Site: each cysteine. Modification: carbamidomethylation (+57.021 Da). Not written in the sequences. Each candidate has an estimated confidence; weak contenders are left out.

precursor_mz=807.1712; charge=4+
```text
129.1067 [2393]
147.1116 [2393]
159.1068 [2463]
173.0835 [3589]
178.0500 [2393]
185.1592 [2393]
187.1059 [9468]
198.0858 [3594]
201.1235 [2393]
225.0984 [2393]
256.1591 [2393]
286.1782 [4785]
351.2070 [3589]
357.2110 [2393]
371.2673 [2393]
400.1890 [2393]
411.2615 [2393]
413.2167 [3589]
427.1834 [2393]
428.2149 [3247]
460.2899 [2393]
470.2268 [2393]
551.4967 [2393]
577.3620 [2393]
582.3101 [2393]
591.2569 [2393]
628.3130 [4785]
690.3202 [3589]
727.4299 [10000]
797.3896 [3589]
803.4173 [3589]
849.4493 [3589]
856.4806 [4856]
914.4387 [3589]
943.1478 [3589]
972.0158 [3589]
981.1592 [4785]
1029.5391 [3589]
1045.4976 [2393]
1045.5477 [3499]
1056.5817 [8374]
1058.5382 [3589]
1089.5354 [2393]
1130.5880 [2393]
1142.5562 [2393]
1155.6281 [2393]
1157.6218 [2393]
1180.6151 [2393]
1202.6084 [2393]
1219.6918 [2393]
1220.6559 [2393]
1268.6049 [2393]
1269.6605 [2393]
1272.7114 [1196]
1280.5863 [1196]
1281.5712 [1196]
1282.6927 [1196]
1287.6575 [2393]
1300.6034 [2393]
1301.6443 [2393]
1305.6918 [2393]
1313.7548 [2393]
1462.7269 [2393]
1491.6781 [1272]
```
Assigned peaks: 147.11 -> y1, 727.43 -> y7, 856.48 -> y8, 1056.58 -> y10, 943.15 -> y26 3+, 187.11 -> b2, 286.18 -> b3, 1202.61 -> y11-NH3, 1142.56 -> y21-H2O 2+, 849.45 -> b8-H2O
Proposed peptides:
1) SVVLMSHLGRPDGVAM(+15.99)PDKYSLEPVAAELK | doubtful, 35%
2) SVVLM(+15.99)SHLGRPDGVAMPDKYSLEPVAAELK | doubtful, 25%

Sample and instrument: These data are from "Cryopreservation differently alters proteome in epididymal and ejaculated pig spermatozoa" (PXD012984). Sample species: Sus scrofa domesticus. Sample details: material: spermatozoa. Proteins were digested with trypsin. Note that the instrument was TripleTOF 5600.